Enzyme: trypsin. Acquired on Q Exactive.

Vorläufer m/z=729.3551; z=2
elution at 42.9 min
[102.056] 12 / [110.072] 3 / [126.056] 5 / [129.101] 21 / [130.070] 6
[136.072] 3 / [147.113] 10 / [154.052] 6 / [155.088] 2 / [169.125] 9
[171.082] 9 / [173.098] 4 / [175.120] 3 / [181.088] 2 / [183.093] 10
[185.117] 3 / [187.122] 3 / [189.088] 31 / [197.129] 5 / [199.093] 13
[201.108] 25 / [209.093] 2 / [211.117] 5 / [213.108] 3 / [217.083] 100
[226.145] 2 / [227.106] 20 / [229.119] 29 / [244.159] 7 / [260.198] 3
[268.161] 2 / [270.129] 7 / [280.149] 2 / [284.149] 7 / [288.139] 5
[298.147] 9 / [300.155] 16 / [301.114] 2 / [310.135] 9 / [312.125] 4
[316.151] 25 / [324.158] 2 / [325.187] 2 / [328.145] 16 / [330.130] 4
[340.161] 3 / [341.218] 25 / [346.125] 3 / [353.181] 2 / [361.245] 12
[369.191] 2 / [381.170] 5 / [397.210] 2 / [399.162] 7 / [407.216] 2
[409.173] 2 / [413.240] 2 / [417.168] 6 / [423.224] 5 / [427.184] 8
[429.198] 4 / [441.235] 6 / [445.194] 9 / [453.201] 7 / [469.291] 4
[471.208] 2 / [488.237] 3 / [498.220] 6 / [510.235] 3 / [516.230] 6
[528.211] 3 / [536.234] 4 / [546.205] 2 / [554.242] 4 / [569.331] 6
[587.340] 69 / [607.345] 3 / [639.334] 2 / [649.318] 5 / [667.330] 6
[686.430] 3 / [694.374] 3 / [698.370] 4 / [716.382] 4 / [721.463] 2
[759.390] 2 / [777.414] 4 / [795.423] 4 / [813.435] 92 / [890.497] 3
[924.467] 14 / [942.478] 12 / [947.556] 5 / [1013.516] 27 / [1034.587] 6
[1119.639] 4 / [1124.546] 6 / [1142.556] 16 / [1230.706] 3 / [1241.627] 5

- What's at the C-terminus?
  Lysine (K)

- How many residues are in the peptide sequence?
  It contains 13 residues.

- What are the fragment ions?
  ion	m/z
y1 +K	147.113
y2 +L	260.198
y3 +T	361.245
y5 +PE	587.340
y6 +E	716.382
y7 +P	813.435
y8 +E	942.478
y9 +A	1013.516
y10 +E	1142.556
y11 +V	1241.627
b2 +SE	217.083
b3 +V	316.151
b4 +E	445.194
b5 +A	516.230
y1-H2O	129.101
y5-H2O	569.331
y6-H2O	698.370
y7-H2O	795.423
y8-H2O	924.467
y10-H2O	1124.546
b4-H2O	427.184
b5-H2O	498.220
a2	189.088
a5	488.237
internal-EV	229.119
internal-VEA	300.155
internal-PEP	324.158
internal-EAE	330.130
internal-EVEA	429.198
internal-PETL	441.235
internal-EPEP	453.201
internal-PEPET	554.242
internal-PEPETL	667.330
imm. E	102.056

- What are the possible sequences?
  SEVEAEPEPETLK
ID confidence: 99%
Competing matches: n/a

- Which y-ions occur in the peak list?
  y1, y2, y3, y5, y6, y7, y8, y9, y10 and y11.

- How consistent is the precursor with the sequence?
  The computed m/z is 729.3539; the error is therefore +1.6 ppm.